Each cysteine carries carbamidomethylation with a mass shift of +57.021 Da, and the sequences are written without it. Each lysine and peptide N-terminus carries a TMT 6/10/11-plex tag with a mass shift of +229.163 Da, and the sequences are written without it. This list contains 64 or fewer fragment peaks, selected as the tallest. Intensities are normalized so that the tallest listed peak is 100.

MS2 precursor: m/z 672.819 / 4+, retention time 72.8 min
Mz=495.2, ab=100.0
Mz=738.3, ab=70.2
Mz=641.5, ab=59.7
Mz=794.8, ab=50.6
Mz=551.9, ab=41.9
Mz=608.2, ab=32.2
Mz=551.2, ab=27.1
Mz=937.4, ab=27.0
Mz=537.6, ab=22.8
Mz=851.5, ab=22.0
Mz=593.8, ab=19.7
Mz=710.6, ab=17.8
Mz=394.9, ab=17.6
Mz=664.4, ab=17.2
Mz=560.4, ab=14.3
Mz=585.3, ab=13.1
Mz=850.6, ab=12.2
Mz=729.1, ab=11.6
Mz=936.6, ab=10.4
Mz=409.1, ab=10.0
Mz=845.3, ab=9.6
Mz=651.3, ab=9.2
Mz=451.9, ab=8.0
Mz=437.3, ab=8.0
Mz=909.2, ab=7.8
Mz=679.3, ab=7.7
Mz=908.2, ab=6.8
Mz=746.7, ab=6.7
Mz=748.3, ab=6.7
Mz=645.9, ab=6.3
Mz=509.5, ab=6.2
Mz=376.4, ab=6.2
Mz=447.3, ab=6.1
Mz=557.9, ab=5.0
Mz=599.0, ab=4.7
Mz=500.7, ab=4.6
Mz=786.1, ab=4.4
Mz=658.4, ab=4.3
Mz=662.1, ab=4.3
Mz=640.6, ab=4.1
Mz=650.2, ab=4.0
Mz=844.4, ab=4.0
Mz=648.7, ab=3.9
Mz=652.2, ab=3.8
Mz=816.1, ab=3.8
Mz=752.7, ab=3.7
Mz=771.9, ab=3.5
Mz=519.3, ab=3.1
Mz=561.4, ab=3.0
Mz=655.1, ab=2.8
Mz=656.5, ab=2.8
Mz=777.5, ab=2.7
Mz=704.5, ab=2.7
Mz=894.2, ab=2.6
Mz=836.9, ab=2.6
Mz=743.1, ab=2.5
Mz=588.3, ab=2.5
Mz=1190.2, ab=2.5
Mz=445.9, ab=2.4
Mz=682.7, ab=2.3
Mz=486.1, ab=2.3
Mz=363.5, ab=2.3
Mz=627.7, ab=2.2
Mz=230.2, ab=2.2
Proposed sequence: ECCHGDLLECADD(-h2o)RADLAK
Estimated probability: 0.65
Competing matches: ECCHGDLLECAD(-h2o)DRADLAK (0.20)
Localization is not certain.
Matched peaks for the first candidate: y1 (376.4), y2 (447.3), y3 (560.4), y6++ (451.9), y9++ (593.8), y11++ (738.3), y12++ (794.8), y15++ (937.4), b2 (519.3), b3 (679.3), b4++ (409.1), b5++ (437.3), b6++ (495.2), b7++ (551.2), b8++ (608.2), b16+++ (710.6), y4-NH3 (658.4), y10-H2O++ (664.4), y11-H2O++ (729.1), a3 (651.3), b12++ or a5 (845.3), y3 isotope (561.4)

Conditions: Source species: Homo sapiens. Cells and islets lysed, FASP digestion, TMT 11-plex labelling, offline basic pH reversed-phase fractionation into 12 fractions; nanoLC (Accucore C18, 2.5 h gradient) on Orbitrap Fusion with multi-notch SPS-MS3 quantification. Sample conditions: run type: fraction series; material: hiPSC-derived pancreatic endocrine cells and adult pancreatic islets (mixed in TMT pool); extract: basic pH reversed-phase peptide fraction. Proteins were proteolysed with trypsin. Instrument: Orbitrap Fusion (fragmentation by CID). Fragments were measured at unit resolution, so match them within 0.5 m/z.